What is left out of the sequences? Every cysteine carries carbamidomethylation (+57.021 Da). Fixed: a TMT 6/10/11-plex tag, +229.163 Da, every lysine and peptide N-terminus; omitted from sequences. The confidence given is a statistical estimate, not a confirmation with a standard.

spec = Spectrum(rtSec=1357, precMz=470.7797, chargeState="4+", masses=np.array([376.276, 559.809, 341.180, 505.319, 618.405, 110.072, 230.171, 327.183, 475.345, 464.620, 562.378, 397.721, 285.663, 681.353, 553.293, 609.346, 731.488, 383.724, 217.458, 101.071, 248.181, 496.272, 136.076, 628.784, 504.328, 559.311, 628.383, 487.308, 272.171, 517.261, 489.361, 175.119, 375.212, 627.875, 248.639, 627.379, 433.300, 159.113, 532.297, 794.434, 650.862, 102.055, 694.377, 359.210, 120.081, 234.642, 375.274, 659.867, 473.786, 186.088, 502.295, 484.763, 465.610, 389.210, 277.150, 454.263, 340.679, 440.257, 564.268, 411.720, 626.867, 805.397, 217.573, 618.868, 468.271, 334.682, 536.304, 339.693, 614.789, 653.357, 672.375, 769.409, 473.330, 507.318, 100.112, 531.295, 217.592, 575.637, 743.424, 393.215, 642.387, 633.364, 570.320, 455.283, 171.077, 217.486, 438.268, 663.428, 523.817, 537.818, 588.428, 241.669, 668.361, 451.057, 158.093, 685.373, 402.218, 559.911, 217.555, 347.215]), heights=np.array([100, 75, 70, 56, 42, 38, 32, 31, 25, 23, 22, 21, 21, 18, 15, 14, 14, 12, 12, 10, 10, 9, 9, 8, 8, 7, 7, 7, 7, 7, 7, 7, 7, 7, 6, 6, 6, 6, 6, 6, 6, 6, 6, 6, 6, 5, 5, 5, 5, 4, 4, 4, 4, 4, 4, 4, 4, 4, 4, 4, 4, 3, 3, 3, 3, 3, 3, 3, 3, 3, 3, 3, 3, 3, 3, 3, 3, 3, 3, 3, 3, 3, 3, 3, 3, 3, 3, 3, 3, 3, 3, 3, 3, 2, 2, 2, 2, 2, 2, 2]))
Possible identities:
#1 KETEGDVTSVK, 0.99
Elemental formula: C73[13C]12H145N16[15N]3O27; Calculated mass: 1879.0871 Da; Error: +1.4 ppm; Share of listed intensity explained: 31%; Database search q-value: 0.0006; Protein's organism: Rattus norvegicus
Peak assignments: 376.276 -> y(1); 475.345 -> y(2); 562.378 -> y(3); 663.428 -> y(4); 532.297 -> y(8)++; 473.786 -> b(4)++; 502.295 -> b(5)++; 559.809 -> b(6)++; 609.346 -> b(7)++; 659.867 -> b(8)++; 650.862 -> b(8)-H2O++; 694.377 -> b(9)-H2O++; 102.055 -> immonium E; 230.171 -> intact tag

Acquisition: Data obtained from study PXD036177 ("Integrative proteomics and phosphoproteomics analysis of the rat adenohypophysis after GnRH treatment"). The specimen is from Rattus norvegicus. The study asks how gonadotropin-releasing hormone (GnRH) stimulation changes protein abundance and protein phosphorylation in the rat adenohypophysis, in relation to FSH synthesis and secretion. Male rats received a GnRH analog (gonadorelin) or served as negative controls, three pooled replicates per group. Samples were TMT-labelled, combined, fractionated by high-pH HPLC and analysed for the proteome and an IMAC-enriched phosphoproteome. Sample details: material: adenohypophysis; multiplexed conditions: negative control and GnRH (gonadorelin) treated. Proteins were subjected to digestion with trypsin. Measured on Q Exactive HF (HCD).